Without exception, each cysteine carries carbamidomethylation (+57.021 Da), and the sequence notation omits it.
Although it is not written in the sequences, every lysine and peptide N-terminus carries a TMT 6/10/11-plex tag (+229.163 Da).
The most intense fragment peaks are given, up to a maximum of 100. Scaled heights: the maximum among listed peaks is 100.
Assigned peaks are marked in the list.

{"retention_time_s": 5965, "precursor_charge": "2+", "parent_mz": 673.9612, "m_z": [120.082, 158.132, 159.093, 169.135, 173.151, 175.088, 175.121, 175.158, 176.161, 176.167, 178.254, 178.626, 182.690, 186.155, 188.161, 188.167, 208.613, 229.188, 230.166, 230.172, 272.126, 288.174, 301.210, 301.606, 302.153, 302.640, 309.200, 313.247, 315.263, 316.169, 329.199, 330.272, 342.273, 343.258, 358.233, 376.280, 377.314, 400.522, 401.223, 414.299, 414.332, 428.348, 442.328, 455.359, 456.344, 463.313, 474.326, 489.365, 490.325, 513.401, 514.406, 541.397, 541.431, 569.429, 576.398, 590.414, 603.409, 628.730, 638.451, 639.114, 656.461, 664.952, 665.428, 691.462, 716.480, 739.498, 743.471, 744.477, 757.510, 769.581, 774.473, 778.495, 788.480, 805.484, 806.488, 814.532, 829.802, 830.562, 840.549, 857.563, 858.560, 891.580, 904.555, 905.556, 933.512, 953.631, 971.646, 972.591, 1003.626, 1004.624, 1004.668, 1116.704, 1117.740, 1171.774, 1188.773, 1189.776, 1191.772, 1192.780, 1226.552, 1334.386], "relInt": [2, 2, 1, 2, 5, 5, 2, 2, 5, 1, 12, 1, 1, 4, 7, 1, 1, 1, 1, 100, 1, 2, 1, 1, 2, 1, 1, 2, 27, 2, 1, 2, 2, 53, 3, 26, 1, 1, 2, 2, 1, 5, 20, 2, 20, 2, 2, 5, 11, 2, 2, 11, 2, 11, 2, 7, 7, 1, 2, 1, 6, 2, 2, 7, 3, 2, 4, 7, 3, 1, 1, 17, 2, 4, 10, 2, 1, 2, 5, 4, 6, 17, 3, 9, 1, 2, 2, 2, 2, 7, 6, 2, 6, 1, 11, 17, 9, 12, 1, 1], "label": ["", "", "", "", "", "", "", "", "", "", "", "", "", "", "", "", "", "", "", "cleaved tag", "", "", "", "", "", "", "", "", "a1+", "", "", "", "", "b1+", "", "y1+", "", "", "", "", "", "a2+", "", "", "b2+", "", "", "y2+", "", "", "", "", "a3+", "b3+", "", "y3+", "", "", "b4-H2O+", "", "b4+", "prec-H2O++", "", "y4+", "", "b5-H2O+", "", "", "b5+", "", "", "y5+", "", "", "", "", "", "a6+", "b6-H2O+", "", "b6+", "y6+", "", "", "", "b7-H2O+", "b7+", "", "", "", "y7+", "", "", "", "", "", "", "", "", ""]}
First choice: LILSTTLK
P(correct): 0.99
Alternatives: n/a
Modified residues: only the fixed ones
Formula: C57[13C]8H117N11[15N]2O16
Calculated mass: 1345.8950 Da
Mass error: +9.5 ppm
Intensity explained: 55%
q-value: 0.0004
Species: Desulfitobacterium hafniense
Measured neutral mass: 1345.908 Da
Residues the ladder does not order: none

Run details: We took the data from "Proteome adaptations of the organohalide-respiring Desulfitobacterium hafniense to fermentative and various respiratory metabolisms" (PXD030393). Sample from Desulfitobacterium hafniense DCB-2. The sample: strain: DCB-2; material: cells; extract: OFF-Gel peptide fraction; fraction: 12. Proteins were cut into peptides with trypsin. The mass spectrometer used was Orbitrap Fusion Lumos, with HCD as the fragmentation method.